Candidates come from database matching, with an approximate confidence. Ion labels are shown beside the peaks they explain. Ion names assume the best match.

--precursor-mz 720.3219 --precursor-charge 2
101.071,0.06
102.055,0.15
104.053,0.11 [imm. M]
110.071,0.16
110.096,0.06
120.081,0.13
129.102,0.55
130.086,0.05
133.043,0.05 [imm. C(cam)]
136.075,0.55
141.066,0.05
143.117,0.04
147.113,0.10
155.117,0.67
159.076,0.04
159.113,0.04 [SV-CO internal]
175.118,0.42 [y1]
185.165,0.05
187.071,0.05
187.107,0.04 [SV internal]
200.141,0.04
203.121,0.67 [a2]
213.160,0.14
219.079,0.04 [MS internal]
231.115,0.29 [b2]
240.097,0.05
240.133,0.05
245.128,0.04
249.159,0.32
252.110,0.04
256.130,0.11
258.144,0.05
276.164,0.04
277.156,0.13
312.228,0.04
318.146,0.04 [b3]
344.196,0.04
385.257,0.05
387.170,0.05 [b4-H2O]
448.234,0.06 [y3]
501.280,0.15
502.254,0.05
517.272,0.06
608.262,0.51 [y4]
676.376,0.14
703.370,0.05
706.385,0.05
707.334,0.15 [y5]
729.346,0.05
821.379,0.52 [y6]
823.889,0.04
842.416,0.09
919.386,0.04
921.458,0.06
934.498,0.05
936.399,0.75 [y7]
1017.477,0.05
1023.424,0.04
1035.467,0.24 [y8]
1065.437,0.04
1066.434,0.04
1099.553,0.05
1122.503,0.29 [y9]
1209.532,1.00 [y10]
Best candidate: VMSSVDNVC(cam)C(cam)IR
Assignment confidence: 0.99
PTMs: carbamidomethylation on C9 and carbamidomethylation on C10 | Theoretical neutral mass: 1438.6367 Da | Precursor mass error: -5.2 ppm | Share of listed intensity explained: 52% | Bond coverage: 9 of 11 | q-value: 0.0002 | Source protein: Receptor protein-tyrosine kinase (MEDL_55070, A0A8S3UNZ7) | Residues: 895-906 | Species: Mytilus edulis | Residues whose order the peaks leave open: V1-M2, C10-I11

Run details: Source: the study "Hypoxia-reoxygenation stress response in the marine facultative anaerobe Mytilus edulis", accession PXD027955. Species of origin: Mytilus edulis. The sample: material: digestive gland mitochondria; extract: phosphoprotein enrichment; treatment: hypoxia-reoxygenation (10 min anoxia, 15 min reoxygenation). The digestion used trypsin. Spectra from Q Exactive.